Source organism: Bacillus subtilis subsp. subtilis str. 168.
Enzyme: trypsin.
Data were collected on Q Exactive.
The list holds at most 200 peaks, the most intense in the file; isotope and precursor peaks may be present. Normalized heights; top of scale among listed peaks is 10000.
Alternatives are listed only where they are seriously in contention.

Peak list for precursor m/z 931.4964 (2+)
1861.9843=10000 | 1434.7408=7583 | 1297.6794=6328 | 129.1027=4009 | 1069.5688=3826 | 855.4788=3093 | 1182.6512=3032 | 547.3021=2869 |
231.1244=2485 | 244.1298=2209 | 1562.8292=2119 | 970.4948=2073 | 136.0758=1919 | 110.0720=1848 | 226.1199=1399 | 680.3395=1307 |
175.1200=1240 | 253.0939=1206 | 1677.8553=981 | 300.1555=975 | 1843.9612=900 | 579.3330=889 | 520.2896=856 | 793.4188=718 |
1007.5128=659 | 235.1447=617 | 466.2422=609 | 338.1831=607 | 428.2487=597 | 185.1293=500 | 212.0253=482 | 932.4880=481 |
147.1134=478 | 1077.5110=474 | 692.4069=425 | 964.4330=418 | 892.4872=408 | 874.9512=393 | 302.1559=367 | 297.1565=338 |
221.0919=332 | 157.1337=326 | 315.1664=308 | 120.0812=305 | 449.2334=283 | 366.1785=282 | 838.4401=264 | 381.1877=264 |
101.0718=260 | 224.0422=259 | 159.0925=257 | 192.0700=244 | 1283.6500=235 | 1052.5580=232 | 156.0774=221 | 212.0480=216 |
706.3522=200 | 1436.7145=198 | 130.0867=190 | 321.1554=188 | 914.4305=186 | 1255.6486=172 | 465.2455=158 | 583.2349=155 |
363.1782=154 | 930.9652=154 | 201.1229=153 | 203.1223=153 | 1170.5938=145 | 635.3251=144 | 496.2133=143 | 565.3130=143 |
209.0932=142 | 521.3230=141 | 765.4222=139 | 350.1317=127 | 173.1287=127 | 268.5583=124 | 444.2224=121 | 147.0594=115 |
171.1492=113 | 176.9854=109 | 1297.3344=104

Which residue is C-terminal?
Arginine (R).

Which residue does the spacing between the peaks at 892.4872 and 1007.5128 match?
The gap equals 115.0256 and corresponds to aspartate (D), which has a residue mass of 115.0269.

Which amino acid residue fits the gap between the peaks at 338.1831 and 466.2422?
It works out to 128.0591, which fits glutamine (Q) (residue mass 128.0586).

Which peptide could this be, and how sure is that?
LADKHDIVDYILQYR - 99%

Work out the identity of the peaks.
prec = 1861.9843, y11 = 1434.7408, y10 = 1297.6794, y8 = 1069.5688, y6 = 855.4788, y9 = 1182.6512, b5-H2O = 547.3021, internal DK = 244.1298, y12 = 1562.8292, y7 = 970.4948, immonium Y = 136.0758, immonium H = 110.0720, b6 = 680.3395, y1 = 175.1200, internal HD = 253.0939, y13 = 1677.8553, b3 = 300.1555, y4 = 579.3330, b7 = 793.4188, b9 = 1007.5128, y3 = 466.2422, y2 = 338.1831, b4 = 428.2487, b2 = 185.1293, y5 = 692.4069, b8 = 892.4872, y14²⁺ = 874.9512, a2 = 157.1337, internal ADK = 315.1664, internal HDI = 366.1785, y6-NH3 = 838.4401, internal DKH = 381.1877, immonium Q = 101.0718, b11 = 1283.6500, y8-NH3 = 1052.5580, y2-NH3 = 321.1554, internal HDIV = 465.2455, b10 = 1170.5938, internal DKHD = 496.2133, b5 = 565.3130, a7 = 765.4222

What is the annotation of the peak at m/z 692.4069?
m/z 692.4069 is y5: the last 5 residues (ILQYR), charge 1+.

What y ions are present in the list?
y1, y2, y3, y4, y5, y6, y7, y8, y9, y10, y11, y12, y13 and y14.

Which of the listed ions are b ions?
b2, b3, b4, b5, b6, b7, b8, b9, b10 and b11.

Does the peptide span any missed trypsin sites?
1 altogether: after K4.